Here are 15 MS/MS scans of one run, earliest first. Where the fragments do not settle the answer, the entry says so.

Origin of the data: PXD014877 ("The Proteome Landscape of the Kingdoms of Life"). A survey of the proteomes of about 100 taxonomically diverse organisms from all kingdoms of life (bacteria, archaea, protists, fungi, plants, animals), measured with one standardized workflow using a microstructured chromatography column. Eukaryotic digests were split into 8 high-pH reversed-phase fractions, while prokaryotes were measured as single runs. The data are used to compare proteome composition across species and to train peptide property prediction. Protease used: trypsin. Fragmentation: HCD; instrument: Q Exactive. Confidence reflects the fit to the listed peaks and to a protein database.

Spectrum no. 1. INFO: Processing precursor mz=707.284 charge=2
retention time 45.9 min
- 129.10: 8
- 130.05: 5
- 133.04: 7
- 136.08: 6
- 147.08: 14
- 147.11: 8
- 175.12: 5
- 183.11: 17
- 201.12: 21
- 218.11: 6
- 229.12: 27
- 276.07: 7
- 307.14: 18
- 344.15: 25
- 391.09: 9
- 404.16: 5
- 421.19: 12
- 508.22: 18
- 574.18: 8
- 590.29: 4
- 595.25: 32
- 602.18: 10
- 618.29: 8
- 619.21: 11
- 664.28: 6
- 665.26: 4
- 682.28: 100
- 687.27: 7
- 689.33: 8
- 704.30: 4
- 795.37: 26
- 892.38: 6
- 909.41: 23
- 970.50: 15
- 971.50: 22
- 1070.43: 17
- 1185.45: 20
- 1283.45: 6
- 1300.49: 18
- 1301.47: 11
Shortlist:
#1 LDDC[+57.0215]N[+0.9840]LSSSNC[+57.0215]K, very high
Molecular formula: C53H88N16O25S2
Theoretical neutral mass: 1412.5548 Da
Share of listed intensity explained: 72%
Labelled peaks: 147.11 = y1 +K, 307.14 = y2 +C[+57.0215], 421.19 = y3 +N, 508.22 = y4 +S, 595.25 = y5 +S, 682.28 = y6 +S, 795.37 = y7 +L, 1070.43 = y9 +C[+57.0215]N[+0.9840], 1185.45 = y10 +D, 1300.49 = y11 +D, 229.12 = b2 +LD, 344.15 = b3 +D, 619.21 = b5 +C[+57.0215]N[+0.9840], 129.10 = y1-H2O, 404.16 = y3-NH3, 664.28 = y6-H2O, 665.26 = y6-NH3, 892.38 = y8-H2O, 1283.45 = y11-NH3, 602.18 = b5-NH3, 201.12 = a2, 276.07 = int DC[+57.0215], 391.09 = int DDC[+57.0215], 133.04 = imm(C(cam))

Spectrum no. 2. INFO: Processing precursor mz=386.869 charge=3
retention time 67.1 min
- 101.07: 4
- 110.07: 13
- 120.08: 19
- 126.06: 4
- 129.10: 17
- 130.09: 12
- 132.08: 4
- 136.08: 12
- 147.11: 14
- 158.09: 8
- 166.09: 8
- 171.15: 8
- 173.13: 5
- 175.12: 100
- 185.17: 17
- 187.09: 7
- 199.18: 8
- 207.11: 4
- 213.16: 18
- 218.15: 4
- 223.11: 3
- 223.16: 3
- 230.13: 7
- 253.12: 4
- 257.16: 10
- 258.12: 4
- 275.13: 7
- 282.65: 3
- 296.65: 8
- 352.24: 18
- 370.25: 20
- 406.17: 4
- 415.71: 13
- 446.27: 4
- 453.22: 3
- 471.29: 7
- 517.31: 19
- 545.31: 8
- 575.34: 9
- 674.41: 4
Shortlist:
#1 QSLSH[+57.0215]MLSAK, very low
#2 QSLSHM[+57.0215]LSAK, very low
The doubt is over which residue is modified.
Labelled peaks for the first candidate: 147.11 = y1 +K, 218.15 = y2 +A, 415.71 = y7(2+), 129.10 = y1-H2O, 130.09 = y1-NH3, 296.65 = b5-H2O(2+), 101.07 = a1, 110.07 = imm(H)

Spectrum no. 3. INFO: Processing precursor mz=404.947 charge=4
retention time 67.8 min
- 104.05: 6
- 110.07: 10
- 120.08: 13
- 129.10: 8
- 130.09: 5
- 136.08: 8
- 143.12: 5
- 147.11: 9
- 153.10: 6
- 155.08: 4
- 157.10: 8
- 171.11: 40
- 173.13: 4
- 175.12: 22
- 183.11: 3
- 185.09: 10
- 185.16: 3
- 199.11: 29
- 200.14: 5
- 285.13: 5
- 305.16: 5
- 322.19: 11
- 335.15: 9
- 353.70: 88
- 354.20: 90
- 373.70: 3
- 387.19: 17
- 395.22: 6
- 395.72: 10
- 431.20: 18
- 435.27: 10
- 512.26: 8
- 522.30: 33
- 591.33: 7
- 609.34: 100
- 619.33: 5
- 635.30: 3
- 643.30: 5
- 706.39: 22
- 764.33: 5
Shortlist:
#1 HFVQMLPEK[+57.0215]DC[+57.0215]R, moderate
Labelled peaks: 175.12 = y1 +R, 335.15 = y2 +C[+57.0215], 635.30 = y4 +K[+57.0215]D, 764.33 = y5 +E, 431.20 = y6(2+) +P, 285.13 = b2 +HF, 512.26 = b4 +VQ, 643.30 = b5 +M, 104.05 = imm(M), 110.07 = imm(H), 120.08 = imm(F)

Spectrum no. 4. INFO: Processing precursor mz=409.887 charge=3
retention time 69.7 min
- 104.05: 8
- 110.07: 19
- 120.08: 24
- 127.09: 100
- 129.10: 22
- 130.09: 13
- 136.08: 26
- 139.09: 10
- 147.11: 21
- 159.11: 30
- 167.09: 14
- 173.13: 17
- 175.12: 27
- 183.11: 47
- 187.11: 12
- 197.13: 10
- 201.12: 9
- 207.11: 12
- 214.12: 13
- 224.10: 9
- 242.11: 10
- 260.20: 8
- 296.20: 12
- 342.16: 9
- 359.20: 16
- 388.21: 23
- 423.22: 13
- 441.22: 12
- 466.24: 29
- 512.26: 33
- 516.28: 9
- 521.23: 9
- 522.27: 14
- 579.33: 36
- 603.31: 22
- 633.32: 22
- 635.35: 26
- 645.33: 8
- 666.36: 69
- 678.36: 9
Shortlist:
#1 H[+57.0215]FVALSTNGPK, low
#2 [+57.0215]-HFVALSTNGPK, very low
The doubt is over which residue is modified.
Labelled peaks for the first candidate: 147.11 = y1 +K, 516.28 = y5, 603.31 = y6 +S, 342.16 = b2 +H[+57.0215]F, 441.22 = b3 +V, 512.26 = b4 +A, 129.10 = y1-H2O, 130.09 = y1-NH3, 423.22 = b3-H2O, 167.09 = a1, 110.07 = imm(H), 120.08 = imm(F)

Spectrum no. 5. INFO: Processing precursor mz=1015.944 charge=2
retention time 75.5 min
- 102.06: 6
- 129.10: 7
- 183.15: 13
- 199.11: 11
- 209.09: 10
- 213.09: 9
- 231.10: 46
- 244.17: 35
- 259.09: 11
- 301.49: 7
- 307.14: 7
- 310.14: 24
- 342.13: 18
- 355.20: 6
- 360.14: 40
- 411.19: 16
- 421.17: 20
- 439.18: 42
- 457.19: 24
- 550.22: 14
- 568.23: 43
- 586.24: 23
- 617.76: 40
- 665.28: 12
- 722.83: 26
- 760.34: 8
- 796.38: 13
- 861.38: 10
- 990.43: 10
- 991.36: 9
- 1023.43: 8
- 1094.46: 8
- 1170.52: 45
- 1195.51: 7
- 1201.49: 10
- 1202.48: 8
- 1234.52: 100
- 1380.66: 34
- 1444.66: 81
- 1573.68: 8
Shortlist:
#1 EPTEEPLPM[+15.9949]ETEEEEPK isolated at M+1, high
Molecular formula: C85H132N18O37S
Theoretical neutral mass: 2028.8721 Da
Share of listed intensity explained: 84%
Labelled peaks: 244.17 = y2 +PK, 760.34 = y6, 861.38 = y7 +T, 990.43 = y8 +E, 1234.52 = y10 +PM[+15.9949], 617.76 = y10(2+), 1444.66 = y12 +PL, 722.83 = y12(2+), 457.19 = b4, 586.24 = b5 +E, 796.38 = b7 +PL, 129.10 = y1-H2O, 355.20 = y3-H2O, 1170.52 = y10-CH4SO, 1380.66 = y12-CH4SO, 209.09 = b2-H2O, 310.14 = b3-H2O, 439.18 = b4-H2O, 568.23 = b5-H2O, 665.28 = b6-H2O, 102.06 = a1, 199.11 = a2, 213.09 = int TE-H2O, 231.10 = int TE, 259.09 = int EE, 342.13 = int TEE-H2O, 360.14 = int TEE

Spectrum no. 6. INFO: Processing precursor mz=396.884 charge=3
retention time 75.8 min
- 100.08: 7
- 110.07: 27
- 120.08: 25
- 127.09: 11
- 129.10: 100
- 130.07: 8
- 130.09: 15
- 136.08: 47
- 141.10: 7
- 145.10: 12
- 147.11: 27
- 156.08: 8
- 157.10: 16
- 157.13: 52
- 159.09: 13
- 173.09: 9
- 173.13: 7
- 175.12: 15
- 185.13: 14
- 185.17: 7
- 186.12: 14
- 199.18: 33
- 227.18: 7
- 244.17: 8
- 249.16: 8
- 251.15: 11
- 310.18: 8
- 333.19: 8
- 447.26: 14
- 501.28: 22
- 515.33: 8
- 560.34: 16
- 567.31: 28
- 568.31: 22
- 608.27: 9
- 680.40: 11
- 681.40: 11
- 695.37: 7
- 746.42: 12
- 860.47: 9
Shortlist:
#1 GVATNWLK[+57.0215]DK, moderate
Labelled peaks: 147.11 = y1 +K, 447.26 = y3 +K[+57.0215]D, 560.34 = y4 +L, 746.42 = y5 +W, 860.47 = y6 +N, 157.10 = b2 +GV, 130.09 = y1-NH3, 129.10 = a2, 159.09 = imm(W)

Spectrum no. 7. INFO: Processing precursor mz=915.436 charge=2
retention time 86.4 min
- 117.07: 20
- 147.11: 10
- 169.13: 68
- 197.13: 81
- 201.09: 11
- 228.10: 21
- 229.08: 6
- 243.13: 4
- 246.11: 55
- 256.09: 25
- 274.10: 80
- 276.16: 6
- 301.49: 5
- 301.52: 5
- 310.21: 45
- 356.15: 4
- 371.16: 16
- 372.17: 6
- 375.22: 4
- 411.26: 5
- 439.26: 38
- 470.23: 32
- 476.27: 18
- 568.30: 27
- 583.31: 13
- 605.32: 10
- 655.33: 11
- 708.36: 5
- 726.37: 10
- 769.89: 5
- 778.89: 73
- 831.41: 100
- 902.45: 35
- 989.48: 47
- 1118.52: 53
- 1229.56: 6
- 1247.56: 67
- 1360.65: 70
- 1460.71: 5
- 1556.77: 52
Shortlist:
#1 [+57.0215]-SEPVLEESAPEETVEK, low
#2 SE[+57.0215]PVLEESAPEETVEK, very low
The doubt is over which residue is modified.
Labelled peaks for the first candidate: 147.11 = y1 +K, 276.16 = y2 +E, 375.22 = y3 +V, 476.27 = y4 +T, 605.32 = y5 +E, 831.41 = y7 +PE, 902.45 = y8 +A, 989.48 = y9 +S, 1118.52 = y10 +E, 1247.56 = y11 +E, 1360.65 = y12 +L, 1556.77 = y14 +PV, 778.89 = y14(2+), 274.10 = b2 +[+57.0215]-SE, 371.16 = b3 +P, 470.23 = b4 +V, 583.31 = b5 +L, 1229.56 = y11-H2O, 769.89 = y14-H2O(2+), 256.09 = b2-H2O, 117.07 = a1, 246.11 = a2, 169.13 = int PV-CO, 197.13 = int PV, 243.13 = int LE, 310.21 = int PVL, 356.15 = int PEE, 372.17 = int LEE, 439.26 = int EPVL, 568.30 = int PVLEE, 655.33 = int PVLEES

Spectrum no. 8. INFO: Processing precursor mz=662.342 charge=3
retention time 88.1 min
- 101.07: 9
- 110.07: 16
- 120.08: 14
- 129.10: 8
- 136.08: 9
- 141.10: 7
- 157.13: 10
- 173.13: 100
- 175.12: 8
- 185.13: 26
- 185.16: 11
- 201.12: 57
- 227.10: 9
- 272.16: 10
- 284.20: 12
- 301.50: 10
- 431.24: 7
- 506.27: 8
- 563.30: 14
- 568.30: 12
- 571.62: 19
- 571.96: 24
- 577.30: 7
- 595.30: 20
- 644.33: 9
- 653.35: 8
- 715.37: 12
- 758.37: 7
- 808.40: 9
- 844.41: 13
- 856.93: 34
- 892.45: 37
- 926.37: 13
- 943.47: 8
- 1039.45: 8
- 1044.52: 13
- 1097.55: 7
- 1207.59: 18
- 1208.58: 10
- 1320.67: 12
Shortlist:
#1 TVAPTGHLYTVEFHQQR isolated at M+1, very high
Molecular formula: C89H134N26O26
Theoretical neutral mass: 1982.9963 Da
Share of listed intensity explained: 73%
Labelled peaks: 175.12 = y1 +R, 431.24 = y3 +QQ, 568.30 = y4 +H, 715.37 = y5 +F, 844.41 = y6 +E, 943.47 = y7 +V, 1044.52 = y8 +T, 1207.59 = y9 +Y, 1320.67 = y10 +L, 808.40 = y13(2+) +TGH, 856.93 = y14(2+) +P, 571.62 = y14(3+), 892.45 = y15(2+) +A, 595.30 = y15(3+), 201.12 = b2 +TV, 272.16 = b3 +A, 173.13 = a2, 506.27 = int PTGHL, 101.07 = imm(Q), 110.07 = imm(H), 120.08 = imm(F), 136.08 = imm(Y), 571.96 = y14(3+)+i

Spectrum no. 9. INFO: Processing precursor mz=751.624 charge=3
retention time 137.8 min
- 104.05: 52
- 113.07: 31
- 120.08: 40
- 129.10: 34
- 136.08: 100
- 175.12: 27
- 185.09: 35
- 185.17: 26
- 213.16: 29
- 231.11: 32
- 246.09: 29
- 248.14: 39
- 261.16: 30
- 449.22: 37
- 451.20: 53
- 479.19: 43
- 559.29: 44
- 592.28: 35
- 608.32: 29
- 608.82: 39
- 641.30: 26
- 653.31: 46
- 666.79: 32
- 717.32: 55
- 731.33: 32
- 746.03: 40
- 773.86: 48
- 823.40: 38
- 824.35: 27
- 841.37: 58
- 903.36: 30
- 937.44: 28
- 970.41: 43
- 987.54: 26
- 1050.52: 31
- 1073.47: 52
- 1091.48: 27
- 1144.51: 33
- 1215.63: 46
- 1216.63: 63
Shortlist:
#1 GMGMGNMGPGGMGM[+15.9949]EGMGFGMNK isolated at M+1, very low
#2 GMGMGNMGPGGM[+15.9949]GMEGMGFGMNK isolated at M+1, very low
#3 GMGMGNM[+15.9949]GPGGMGMEGMGFGMNK isolated at M+1, very low
#4 GMGM[+15.9949]GNMGPGGMGMEGMGFGMNK isolated at M+1, very low
The doubt is over which residue is modified.
Labelled peaks for the first candidate: 261.16 = y2 +NK, 449.22 = y4 +GM, 653.31 = y6 +GF, 841.37 = y8 +GM, 970.41 = y9 +E, 246.09 = b3 +GMG, 129.10 = y1-H2O, 104.05 = imm(M), 120.08 = imm(F)

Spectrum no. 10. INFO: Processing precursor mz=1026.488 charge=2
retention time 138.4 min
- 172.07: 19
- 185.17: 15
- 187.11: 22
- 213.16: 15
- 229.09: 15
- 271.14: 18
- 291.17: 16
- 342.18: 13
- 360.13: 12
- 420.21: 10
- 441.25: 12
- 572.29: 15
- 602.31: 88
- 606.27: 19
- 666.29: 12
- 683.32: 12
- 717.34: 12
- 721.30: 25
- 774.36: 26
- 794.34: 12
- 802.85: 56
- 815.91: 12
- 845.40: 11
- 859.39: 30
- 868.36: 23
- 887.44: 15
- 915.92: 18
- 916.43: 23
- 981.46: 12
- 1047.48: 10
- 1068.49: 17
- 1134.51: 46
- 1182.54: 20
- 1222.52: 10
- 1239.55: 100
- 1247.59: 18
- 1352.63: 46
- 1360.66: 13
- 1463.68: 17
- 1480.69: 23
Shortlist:
#1 VLNNMQIGNSLFDE[+57.0215]EGSK, moderate
Labelled peaks: 291.17 = y3 +GSK, 420.21 = y4 +E, 606.27 = y5 +E[+57.0215], 721.30 = y6 +D, 868.36 = y7 +F, 981.46 = y8 +L, 1068.49 = y9 +S, 1182.54 = y10 +N, 1239.55 = y11 +G, 1352.63 = y12 +I, 1480.69 = y13 +Q, 213.16 = b2 +VL, 441.25 = b4 +NN, 572.29 = b5 +M, 1222.52 = y11-NH3, 1463.68 = y13-NH3, 683.32 = b6-NH3, 185.17 = a2, 172.07 = int GN, 229.09 = int NN, 342.18 = int LNN, 360.13 = int NNM

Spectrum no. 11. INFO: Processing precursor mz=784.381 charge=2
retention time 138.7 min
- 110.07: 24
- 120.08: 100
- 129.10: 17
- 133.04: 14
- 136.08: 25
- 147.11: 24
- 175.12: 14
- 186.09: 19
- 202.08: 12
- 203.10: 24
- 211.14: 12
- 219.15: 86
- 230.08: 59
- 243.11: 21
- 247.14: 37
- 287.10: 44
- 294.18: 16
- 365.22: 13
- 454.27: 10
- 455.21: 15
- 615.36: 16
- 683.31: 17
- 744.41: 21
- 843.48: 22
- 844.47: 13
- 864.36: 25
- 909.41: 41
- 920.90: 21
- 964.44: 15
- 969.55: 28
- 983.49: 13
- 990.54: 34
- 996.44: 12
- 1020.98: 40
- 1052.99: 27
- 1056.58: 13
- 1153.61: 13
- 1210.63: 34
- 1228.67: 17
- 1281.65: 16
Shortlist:
#1 NN[+0.9840]GAGYFVEHLAFK, high
#2 N[+0.9840]NGAGYFVEHLAFK, very low
The doubt is over which residue is modified.
Molecular formula: C73H102N18O21
Theoretical neutral mass: 1566.7467 Da
Share of listed intensity explained: 60%
Labelled peaks for the first candidate: 147.11 = y1 +K, 294.18 = y2 +F, 365.22 = y3 +A, 615.36 = y5 +HL, 744.41 = y6 +E, 843.48 = y7 +V, 990.54 = y8 +F, 1153.61 = y9 +Y, 1210.63 = y10 +G, 230.08 = b2 +NN[+0.9840], 287.10 = b3 +G, 129.10 = y1-H2O, 202.08 = a2, 186.09 = int GAG, 219.15 = int FV-CO, 247.14 = int FV, 110.07 = imm(H), 120.08 = imm(F), 136.08 = imm(Y)

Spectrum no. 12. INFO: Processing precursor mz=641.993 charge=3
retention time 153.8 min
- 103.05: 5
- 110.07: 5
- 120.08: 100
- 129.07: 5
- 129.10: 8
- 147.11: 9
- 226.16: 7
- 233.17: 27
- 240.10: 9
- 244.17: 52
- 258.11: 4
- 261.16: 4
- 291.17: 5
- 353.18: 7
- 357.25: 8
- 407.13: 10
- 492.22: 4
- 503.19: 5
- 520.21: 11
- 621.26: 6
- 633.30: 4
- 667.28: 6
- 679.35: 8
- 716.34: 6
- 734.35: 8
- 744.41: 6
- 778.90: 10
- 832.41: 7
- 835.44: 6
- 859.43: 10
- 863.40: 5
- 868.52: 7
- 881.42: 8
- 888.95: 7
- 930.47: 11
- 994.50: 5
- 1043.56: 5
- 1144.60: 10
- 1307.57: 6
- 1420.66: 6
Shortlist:
#1 FLD[-18.0106]GDHLTLADC[+57.0215]NLLPK, low
#2 FLDGD[-18.0106]HLTLADC[+57.0215]NLLPK, low
The doubt is over which residue is modified.
Labelled peaks for the first candidate: 147.11 = y1 +K, 244.17 = y2 +P, 357.25 = y3 +L, 744.41 = y6 +C[+57.0215]NL, 859.43 = y7 +D, 930.47 = y8 +A, 1043.56 = y9 +L, 1144.60 = y10 +T, 832.41 = y15(2+), 888.95 = y16(2+) +L, 261.16 = b2 +FL, 667.28 = b6, 881.42 = b8 +LT, 994.50 = b9 +L, 129.10 = y1-H2O, 226.16 = y2-H2O, 863.40 = b8-H2O, 233.17 = a2, 407.13 = int D[-18.0106]GDH, 503.19 = int DC[+57.0215]NL, 110.07 = imm(H), 120.08 = imm(F)

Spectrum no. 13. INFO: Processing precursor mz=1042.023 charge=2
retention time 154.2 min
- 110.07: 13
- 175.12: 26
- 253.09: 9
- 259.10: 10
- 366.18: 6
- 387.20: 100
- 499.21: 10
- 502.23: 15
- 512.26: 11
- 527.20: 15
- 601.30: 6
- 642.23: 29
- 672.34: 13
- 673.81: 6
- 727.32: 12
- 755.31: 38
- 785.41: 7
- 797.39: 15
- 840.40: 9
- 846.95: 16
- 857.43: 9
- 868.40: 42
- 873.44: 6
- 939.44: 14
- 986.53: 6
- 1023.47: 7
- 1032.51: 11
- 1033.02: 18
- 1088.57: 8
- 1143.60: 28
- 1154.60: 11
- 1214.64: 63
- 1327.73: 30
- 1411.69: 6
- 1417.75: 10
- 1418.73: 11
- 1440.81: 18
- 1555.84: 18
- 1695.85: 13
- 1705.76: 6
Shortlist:
#1 SNGMHDLIATGSLLAVDPDR isolated at M+1, very high
Molecular formula: C87H144N26O31S
Theoretical neutral mass: 2081.0212 Da
Share of listed intensity explained: 85%
Labelled peaks: 175.12 = y1 +R, 387.20 = y3 +PD, 502.23 = y4 +D, 601.30 = y5 +V, 672.34 = y6 +A, 785.41 = y7 +L, 1143.60 = y11, 1214.64 = y12 +A, 1327.73 = y13 +I, 1440.81 = y14 +L, 1555.84 = y15 +D, 846.95 = y16(2+) +H, 259.10 = b3 +SNG, 527.20 = b5 +MH, 642.23 = b6 +D, 755.31 = b7 +L, 868.40 = b8 +I, 939.44 = b9 +A, 1695.85 = b17, 1023.47 = b10-NH3, 499.21 = a5, 727.32 = a7, 840.40 = a8, 1032.51 = precursor-H2O(2+), 1033.02 = precursor-NH3(2+), 253.09 = int HD, 366.18 = int HDL, 110.07 = imm(H)

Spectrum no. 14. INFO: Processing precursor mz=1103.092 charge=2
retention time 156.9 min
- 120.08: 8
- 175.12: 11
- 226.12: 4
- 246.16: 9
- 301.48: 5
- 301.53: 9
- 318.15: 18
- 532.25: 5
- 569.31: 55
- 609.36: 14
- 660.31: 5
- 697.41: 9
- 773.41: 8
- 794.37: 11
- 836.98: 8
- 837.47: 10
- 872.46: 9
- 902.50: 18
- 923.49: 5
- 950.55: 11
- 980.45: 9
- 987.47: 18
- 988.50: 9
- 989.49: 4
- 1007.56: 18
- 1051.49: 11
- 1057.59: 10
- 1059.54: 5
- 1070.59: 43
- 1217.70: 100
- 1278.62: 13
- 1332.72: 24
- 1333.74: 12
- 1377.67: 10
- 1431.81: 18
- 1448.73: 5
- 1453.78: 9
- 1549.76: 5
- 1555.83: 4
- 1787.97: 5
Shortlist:
#1 M[+15.9949]GLVDQLVDPLGPGVKPPEAR isolated at M+1, very high
Molecular formula: C97H162N26O30S
Theoretical neutral mass: 2203.1671 Da
Share of listed intensity explained: 59%
Labelled peaks: 175.12 = y1 +R, 246.16 = y2 +A, 569.31 = y5 +PPE, 697.41 = y6 +K, 950.55 = y9 +PGV, 1007.56 = y10 +G, 1217.70 = y12 +PL, 609.36 = y12(2+), 1332.72 = y13 +D, 1431.81 = y14 +V, 836.98 = y16(2+) +QL, 1787.97 = y17 +D, 318.15 = b3 +M[+15.9949]GL, 532.25 = b5 +VD, 660.31 = b6 +Q, 872.46 = b8 +LV, 923.49 = b9-CH4SO, 837.47 = y16(2+)+i

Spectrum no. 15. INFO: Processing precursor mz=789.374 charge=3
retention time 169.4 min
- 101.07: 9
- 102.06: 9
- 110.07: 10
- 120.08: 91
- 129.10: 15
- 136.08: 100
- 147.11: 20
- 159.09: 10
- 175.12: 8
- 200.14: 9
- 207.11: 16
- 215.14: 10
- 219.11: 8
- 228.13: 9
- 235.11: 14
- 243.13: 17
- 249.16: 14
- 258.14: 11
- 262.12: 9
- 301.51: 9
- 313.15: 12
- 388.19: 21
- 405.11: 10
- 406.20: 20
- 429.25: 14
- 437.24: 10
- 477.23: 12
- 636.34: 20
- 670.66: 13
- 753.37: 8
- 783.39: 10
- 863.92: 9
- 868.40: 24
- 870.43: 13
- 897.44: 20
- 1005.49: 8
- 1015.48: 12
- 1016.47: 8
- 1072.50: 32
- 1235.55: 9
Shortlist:
#1 YAPPLEGAAFNYGFN[+0.9840]SDYLQK, high
Molecular formula: C111H152N24O34
Theoretical neutral mass: 2365.0903 Da
Share of listed intensity explained: 64%
Labelled peaks: 147.11 = y1 +K, 753.37 = y6, 868.40 = y7 +N[+0.9840], 1015.48 = y8 +F, 1072.50 = y9 +G, 1235.55 = y10 +Y, 235.11 = b2 +YA, 870.43 = b9, 129.10 = y1-H2O, 258.14 = y2-NH3, 207.11 = a2, 215.14 = int LE-CO, 219.11 = int AF, 243.13 = int LE, 262.12 = int FN, 437.24 = int PPLE, 101.07 = imm(Q), 102.06 = imm(E), 120.08 = imm(F), 136.08 = imm(Y)